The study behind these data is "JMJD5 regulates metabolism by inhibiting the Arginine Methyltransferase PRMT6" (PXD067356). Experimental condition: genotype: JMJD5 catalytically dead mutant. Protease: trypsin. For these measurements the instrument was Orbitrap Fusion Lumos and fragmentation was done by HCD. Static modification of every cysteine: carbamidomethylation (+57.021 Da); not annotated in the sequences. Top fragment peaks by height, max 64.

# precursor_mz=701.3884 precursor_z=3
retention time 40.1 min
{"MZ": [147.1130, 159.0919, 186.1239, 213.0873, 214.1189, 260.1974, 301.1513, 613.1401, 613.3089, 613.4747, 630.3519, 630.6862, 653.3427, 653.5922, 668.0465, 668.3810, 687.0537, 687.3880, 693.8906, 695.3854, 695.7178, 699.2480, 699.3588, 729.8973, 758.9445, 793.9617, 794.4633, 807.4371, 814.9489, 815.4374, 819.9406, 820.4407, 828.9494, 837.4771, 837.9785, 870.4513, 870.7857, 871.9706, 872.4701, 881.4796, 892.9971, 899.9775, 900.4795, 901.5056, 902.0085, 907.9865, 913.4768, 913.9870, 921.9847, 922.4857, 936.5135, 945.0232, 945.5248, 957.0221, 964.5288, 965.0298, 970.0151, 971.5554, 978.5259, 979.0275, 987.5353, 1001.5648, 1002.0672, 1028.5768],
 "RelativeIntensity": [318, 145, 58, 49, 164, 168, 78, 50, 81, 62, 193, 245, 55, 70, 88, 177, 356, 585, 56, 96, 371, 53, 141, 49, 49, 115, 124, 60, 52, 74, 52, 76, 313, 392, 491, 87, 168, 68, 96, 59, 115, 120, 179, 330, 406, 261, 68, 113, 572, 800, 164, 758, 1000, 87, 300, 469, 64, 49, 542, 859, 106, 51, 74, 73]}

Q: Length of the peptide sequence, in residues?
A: Length: 18 residues.

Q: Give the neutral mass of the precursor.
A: The calculation (m/z − 1.00728) × 3 returns 2101.143 Da.

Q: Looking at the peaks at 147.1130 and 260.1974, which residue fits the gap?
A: Here the gap is 113.0844, a match for leucine or isoleucine (L/I) with its residue mass of 113.0841.

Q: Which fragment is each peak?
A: 945.5248 y16 2+ isotope, 979.0275 b17 2+ isotope, 922.4857 b16 2+ isotope, 945.0232 y16 2+, 921.9847 b16 2+, 978.5259 b17 2+, 837.9785 y14 2+ isotope, 902.0085 y15 2+ isotope, 837.4771 y14 2+, 695.7178 precursor-NH3 3+, 901.5056 y15 2+, 147.1130 y1, 828.9494 b15 2+, 630.6862 y16 3+ isotope, 630.3519 y16 3+, 668.3810 y17 3+ isotope, 260.1974 y2, 214.1189 b2, 936.5135 y16-NH3 2+, 159.0919 W immonium, 794.4633 y13 2+ isotope, 793.9617 y13 2+, 892.9971 y15-NH3 2+, 695.3854 precursor-H2O 3+, 668.0465 y17 3+, 301.1513 b3, 820.4407 b15-H2O 2+ isotope, 1002.0672 y17 2+ isotope, 913.4768 b16-NH3 2+, 970.0151 b17-NH3 2+, 186.1239 a2, 819.9406 b15-H2O 2+, 1001.5648 y17 2+, 729.8973 b13 2+

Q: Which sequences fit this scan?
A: (carb)-GLSQSALPYRRSVPTWLK - strong